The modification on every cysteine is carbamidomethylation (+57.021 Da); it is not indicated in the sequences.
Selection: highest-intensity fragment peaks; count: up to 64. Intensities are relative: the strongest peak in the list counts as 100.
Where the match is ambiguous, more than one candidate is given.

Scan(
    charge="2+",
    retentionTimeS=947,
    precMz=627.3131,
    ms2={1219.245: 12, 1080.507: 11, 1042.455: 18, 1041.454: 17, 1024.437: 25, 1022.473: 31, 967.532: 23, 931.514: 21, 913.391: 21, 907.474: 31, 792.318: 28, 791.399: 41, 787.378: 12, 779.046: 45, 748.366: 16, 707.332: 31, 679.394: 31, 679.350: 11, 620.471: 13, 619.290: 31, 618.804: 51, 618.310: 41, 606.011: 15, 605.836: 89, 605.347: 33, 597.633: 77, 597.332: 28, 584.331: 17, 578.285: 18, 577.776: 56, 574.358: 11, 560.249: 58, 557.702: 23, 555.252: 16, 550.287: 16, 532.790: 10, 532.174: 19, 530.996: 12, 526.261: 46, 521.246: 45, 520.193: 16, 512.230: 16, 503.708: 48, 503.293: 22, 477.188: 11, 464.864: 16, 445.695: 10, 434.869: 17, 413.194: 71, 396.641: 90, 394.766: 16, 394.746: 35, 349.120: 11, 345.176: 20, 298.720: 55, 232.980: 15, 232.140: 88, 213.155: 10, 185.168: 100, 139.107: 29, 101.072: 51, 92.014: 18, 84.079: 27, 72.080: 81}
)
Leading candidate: VLQDNHSIDGR - fairly confident, 90%
Modified residues: none; Calculated mass: 1252.6160 Da; Cleavages seen: 6 of 10; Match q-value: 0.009; Precursor neutral mass: 1252.612 Da; Order not shown by the fragments: D4-H6, S7-I8, G10-R11
Ions assigned: [(72.080, "imm. V"), (101.072, "imm. Q"), (185.168, "a(2)"), (213.155, "b(2)"), (232.140, "y(2)"), (345.176, "b(6)-18^2"), (512.230, "y(9)-18^2"), (521.246, "y(9)^2"), (577.776, "y(10)^2"), (618.310, "precursor-18^2"), (618.804, "precursor-17^2"), (679.350, "a(6)"), (707.332, "b(6)"), (907.474, "b(8)"), (913.391, "y(8)"), (1022.473, "b(9)"), (1024.437, "y(9)-17"), (1041.454, "y(9)"), (1042.455, "y(9) iso1")]

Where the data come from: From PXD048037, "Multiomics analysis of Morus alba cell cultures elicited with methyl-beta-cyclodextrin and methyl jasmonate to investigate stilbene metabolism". Species: Morus alba. Experimental condition: material: suspension culture cells; extract: total protein, phenol extraction, tryptic digest. Enzyme used for proteolysis: trypsin. Mass spectrometer: 6550 iFunnel Q-TOF LC/MS. Fragmentation method: CID.